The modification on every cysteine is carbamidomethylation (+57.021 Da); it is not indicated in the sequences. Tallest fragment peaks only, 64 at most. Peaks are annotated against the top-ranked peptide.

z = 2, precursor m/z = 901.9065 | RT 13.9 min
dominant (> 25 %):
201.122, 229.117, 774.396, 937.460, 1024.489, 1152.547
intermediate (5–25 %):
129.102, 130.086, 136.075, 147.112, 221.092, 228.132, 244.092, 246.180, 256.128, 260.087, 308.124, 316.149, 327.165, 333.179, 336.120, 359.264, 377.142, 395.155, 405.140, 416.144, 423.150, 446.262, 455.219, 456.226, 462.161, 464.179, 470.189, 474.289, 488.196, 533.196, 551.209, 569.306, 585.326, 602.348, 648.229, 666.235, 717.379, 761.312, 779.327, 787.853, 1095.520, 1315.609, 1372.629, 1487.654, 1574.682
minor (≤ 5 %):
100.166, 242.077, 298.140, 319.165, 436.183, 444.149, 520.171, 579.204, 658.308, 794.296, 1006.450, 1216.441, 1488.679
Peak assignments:
147.11	y1
246.18	y2
359.26	y3
474.29	y4
602.35	y5
717.38	y6
774.40	y7
937.46	y8
1024.49	y9
1095.52	y10
1152.55	y11
1315.61	y12
658.31	y12++
1372.63	y13
1487.65	y14
1574.68	y15
787.85	y15++
229.12	b2
316.15	b3
488.20	b5
129.10	y1-H2O
130.09	y1-NH3
585.33	y5-NH3
298.14	b3-H2O
470.19	b5-H2O
761.31	b8-H2O
201.12	a2
221.09	internal GY
242.08	internal SN[Deamidated]G-H2O
244.09	internal DQ
260.09	internal SN[Deamidated]G
308.12	internal SYG
336.12	internal N[Deamidated]GY
423.15	internal SN[Deamidated]GY
136.08	Y immonium
Best hit: DISN[Deamidated]GYGASYGDQDIVK
Match confidence: almost certain, 99%
Mods: deamidation on N4
Molecular formula: C77H115N19O31
Calculated mass: 1801.8006 Da
Explained intensity: 72%
Cleavages seen: 15 of 16
Precursor neutral mass: 1801.798 Da

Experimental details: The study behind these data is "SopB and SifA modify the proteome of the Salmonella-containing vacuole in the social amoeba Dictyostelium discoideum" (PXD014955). Species listed for the study: Dictyostelium discoideum and Salmonella enterica subsp. enterica serovar Typhimurium str. 14028S. Conditions of this sample: fraction: gel slice 7. Enzyme: trypsin. Peptides were fragmented with HCD and the spectra were recorded on Q Exactive.